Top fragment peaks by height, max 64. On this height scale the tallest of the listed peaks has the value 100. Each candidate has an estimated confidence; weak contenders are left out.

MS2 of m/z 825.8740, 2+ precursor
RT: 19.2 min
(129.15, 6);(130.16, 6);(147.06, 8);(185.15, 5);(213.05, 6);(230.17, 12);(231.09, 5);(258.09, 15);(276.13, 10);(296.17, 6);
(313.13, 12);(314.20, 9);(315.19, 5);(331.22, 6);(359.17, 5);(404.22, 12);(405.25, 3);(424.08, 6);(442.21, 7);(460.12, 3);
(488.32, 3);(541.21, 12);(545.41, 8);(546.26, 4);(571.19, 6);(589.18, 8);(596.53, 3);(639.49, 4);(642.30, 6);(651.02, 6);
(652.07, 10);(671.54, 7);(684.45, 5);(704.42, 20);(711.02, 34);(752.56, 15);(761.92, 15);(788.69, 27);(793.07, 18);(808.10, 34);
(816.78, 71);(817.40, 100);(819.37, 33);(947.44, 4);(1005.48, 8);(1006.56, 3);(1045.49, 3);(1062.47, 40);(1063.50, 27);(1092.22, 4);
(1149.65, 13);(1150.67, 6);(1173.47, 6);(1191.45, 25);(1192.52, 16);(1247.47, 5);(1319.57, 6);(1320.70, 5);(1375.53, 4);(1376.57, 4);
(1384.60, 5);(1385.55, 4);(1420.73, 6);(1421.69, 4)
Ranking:
1. ETTQEGWDYHKEK, very strong, 99%
Molecular formula: C72H103N19O26; Monoisotopic mass: 1649.7322 Da; Precursor mass error: +0.8 ppm; Explained intensity: 54%; Protein: A-kinase anchor protein SPHKAP (Sphkap, Q6NSW3); Residues: 249-261; Neutral mass: 1649.733 Da
Marked peaks: 147.06 y1 | 276.13 y2 | 404.22 y3 | 541.21 y4 | 704.42 y5 | 819.37 y6 | 1005.48 y7 | 1062.47 y8 | 1191.45 y9 | 1319.57 y10 | 1420.73 y11 | 711.02 y11^2 | 231.09 b2 | 460.12 b4 | 589.18 b5 | 947.44 b8 | 1247.47 b10 | 1375.53 b11 | 129.15 y1-18 | 258.09 y2-18 | 1045.49 y8-17 | 1173.47 y9-18 | 213.05 b2-18 | 442.21 b4-18 | 571.19 b5-18 | 816.78 prec-18^2 | 405.25 y3 iso1 | 1006.56 y7 iso1 | 1063.50 y8 iso1 | 1192.52 y9 iso1 | 1320.70 y10 iso1 | 1376.57 b11 iso1 | 1421.69 y11 iso1

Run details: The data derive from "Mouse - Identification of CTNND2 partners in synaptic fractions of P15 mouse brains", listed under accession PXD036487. Sample species: Mus musculus. Sample conditions: strain: Swiss; material: brain synaptic membrane fraction; time: postnatal day 15. For digestion, trypsin was used. Fragmentation: HCD; instrument: Orbitrap Fusion. Expect fragment mass errors of up to 0.5 m/z.